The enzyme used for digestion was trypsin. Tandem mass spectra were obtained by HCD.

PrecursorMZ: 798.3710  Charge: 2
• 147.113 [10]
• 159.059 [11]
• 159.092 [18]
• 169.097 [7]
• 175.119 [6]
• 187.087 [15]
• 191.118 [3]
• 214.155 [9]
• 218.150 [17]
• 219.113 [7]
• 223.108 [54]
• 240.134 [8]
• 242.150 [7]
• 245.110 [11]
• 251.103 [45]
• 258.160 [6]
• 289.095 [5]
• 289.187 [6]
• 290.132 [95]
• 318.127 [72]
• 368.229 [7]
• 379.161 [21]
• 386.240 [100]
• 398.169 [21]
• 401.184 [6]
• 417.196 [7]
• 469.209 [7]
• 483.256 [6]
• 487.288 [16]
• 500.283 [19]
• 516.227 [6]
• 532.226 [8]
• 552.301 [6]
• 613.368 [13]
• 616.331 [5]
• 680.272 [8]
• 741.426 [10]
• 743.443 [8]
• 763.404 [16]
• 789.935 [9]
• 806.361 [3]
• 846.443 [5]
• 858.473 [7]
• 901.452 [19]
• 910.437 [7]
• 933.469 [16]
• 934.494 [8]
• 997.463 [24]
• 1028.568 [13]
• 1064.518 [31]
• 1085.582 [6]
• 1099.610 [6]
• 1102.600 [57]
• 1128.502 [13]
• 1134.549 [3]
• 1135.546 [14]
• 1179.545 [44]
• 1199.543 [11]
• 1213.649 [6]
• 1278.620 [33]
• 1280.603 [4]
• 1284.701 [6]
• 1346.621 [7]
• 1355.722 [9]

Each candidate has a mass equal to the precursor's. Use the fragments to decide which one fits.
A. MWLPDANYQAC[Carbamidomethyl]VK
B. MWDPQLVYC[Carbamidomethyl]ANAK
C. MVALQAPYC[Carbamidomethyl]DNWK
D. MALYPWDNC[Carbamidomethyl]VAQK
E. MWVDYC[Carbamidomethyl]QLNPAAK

The answer is E, MWVDYC[Carbamidomethyl]QLNPAAK.

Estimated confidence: 0.99
Peak assignments:
| m/z | ion |
|---|---|
| 386.24 | y4 |
| 290.13 | a2 |
| 318.13 | b2 |
| 1179.55 | y10 |
| 1278.62 | y11 |
| 1064.52 | y9 |
| 500.28 | y5 |
| 901.45 | y8 |
| 159.09 | imm. W |
| 218.15 | y2 |
| 613.37 | y6 |
| 147.11 | y1 |
| 741.43 | y7 |
| 240.13 | int PAA |
| 532.23 | b4 |
| 368.23 | y4-H2O |
| 169.10 | int PA |
| 417.20 | b3 |
| 289.19 | y3 |
| 483.26 | y5-NH3 |
| 401.18 | int WVD |
| 516.23 | int C[Carbamidomethyl]QLN |
| 289.10 | int C[Carbamidomethyl]Q |
Probably mixed in: QIAANAGLDGAIVLDR, charge 2, m/z 798.94; its peaks: y1 175.12, b2 242.15, y7 743.44, y8 858.47, y10 1028.57, y11 1099.61, y12 1213.65, y14 1355.72